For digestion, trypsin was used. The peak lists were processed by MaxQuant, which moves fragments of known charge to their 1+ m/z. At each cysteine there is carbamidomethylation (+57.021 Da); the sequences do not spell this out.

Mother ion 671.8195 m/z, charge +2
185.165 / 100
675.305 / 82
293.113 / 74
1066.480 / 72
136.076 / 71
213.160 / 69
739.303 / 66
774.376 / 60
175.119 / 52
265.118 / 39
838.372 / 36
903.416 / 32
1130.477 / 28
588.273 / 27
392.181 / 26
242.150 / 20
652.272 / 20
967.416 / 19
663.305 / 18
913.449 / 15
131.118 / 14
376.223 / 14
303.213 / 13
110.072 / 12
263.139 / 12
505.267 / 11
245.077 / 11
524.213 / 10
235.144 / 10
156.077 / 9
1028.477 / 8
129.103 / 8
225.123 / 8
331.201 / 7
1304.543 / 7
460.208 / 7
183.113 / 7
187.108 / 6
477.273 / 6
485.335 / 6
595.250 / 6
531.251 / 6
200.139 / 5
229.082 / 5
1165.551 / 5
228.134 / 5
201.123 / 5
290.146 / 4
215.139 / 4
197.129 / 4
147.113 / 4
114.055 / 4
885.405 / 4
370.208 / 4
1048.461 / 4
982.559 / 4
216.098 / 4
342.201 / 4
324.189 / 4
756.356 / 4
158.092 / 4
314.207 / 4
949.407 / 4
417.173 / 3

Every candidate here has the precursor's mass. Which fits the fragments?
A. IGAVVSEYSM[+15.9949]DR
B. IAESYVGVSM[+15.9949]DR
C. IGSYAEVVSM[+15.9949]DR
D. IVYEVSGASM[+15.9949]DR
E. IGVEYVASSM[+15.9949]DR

Result: D, IVYEVSGASM[+15.9949]DR.

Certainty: 99%
Identified fragments:
imm. Y 136.08
y1-NH3 158.09
y1 175.12
a2 185.17
internal VS 187.11
b2 213.16
internal SGA 216.10
internal VY-CO 235.14
internal VY 263.14
internal YE-CO 265.12
y2 290.15
internal YE 293.11
b3 376.22
internal VYE 392.18
a4 477.27
b4 505.27
y4 524.21
y5-CH4SO 531.25
y6-CH4SO 588.27
y5 595.25
y6 652.27
prec-NH3 2+ 663.31
y7-CH4SO 675.31
y7 739.30
y8-CH4SO 774.38
y8 838.37
y9-CH4SO 903.42
y9-H2O 949.41
y9 967.42
y10-CH4SO 1066.48
y10 1130.48
y11-CH4SO 1165.55